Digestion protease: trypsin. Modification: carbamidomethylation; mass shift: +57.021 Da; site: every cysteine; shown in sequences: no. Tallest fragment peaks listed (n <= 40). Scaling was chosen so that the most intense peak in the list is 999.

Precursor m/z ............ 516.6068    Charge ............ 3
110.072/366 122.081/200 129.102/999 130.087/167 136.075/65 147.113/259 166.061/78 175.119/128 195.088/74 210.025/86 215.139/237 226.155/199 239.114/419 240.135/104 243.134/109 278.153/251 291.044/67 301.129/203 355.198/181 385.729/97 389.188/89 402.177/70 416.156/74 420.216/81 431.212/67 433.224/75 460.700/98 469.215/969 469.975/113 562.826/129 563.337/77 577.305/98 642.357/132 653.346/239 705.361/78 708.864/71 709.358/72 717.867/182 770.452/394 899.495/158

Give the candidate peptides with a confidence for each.
IEKEQSKQAVEMK
Confidence: secure, 99%

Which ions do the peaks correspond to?
y1-H2O 129.102
y1-NH3 130.087
y1 147.113
a2 215.139
b2 243.134
y2 278.153
y3-H2O 389.188
y5 577.305
y11^2+ 653.346
y6 705.361
y12-H2O^2+ 708.864
y12-NH3^2+ 709.358
y12^2+ 717.867

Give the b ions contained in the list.
b2.

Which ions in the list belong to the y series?
y1, y2, y5, y6, y11 and y12.